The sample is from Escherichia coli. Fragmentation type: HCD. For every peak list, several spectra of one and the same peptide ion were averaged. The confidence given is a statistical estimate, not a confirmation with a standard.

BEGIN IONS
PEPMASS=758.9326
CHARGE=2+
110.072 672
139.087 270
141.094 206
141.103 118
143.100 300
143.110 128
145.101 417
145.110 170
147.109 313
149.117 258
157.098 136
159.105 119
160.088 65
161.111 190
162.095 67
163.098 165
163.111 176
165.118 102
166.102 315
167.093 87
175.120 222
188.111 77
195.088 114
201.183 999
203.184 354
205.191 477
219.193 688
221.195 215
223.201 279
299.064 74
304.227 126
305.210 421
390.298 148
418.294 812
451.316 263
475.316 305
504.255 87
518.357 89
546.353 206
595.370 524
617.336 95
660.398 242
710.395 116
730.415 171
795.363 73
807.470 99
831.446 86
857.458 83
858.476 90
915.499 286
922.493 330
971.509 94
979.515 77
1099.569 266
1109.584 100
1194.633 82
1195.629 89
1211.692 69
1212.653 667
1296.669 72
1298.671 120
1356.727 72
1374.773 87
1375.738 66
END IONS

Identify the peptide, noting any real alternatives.
1. (+304.21)-LGANFDGSK(+304.21) [confident, 99%]

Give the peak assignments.
418.294	b1
595.370	y3
305.210	whole tag
922.493	b6
475.316	b2
1099.569	y8
451.316	y1
660.398	b4
546.353	b3
390.298	a1
710.395	y4
807.470	b5
971.509	y6
858.476	y5 M+1
518.357	a3
857.458	y5
979.515	b7

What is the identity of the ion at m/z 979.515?
What appears at m/z 979.515 is b7, namely the first 7 residues (LGANFDG), charge 1+.

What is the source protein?
Catalase-peroxidase (katG, P13029), residues 619 to 627.

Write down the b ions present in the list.
b1, b2, b3, b4, b5, b6 and b7.